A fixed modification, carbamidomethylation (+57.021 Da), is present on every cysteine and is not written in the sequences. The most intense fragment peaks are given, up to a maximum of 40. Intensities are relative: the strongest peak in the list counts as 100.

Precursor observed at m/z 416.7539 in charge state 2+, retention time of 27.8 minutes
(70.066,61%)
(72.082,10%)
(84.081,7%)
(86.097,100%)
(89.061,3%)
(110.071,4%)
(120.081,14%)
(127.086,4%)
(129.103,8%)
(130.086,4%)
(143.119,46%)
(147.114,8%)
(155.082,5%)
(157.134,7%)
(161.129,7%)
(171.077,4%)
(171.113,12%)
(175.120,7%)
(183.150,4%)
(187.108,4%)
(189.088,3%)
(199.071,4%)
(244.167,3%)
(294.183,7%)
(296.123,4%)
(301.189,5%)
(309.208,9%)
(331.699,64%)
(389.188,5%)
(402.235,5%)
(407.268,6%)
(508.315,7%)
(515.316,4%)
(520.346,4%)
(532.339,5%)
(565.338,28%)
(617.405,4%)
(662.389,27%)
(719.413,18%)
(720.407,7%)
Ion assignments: 147.114 = y1 +K; 244.167 = y2 +P; 301.189 = y3 +G; 402.235 = y4 +T; 515.316 = y5 +L; 662.389 = y6 +F; 331.699 = y6++; 719.413 = y7 +G; 171.113 = b2 +IG; 129.103 = y1-H2O; 130.086 = y1-NH3; 143.119 = a2; 127.086 = internal GP-CO; 155.082 = internal GP; 70.066 = imm(P); 84.081 = imm(K-NH3); 86.097 = imm(L/I); 120.081 = imm(F)
Candidates, best first:
1. IGFLTGPK (prob. 0.99)
Elemental formula: C40H65N9O10
Theoretical neutral mass: 831.4854 Da
Cleavages seen: 7 of 7
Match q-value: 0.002
Measured neutral mass: 831.493 Da

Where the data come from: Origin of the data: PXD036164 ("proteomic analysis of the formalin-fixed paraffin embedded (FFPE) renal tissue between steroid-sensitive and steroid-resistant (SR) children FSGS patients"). The sample analysed here came from Homo sapiens. The sample: material: kidney biopsy, formalin-fixed paraffin-embedded; clinical group: focal segmental glomerulosclerosis (children). Proteins were subjected to digestion with trypsin. Note that the data were acquired on Q Exactive HF with HCD fragmentation.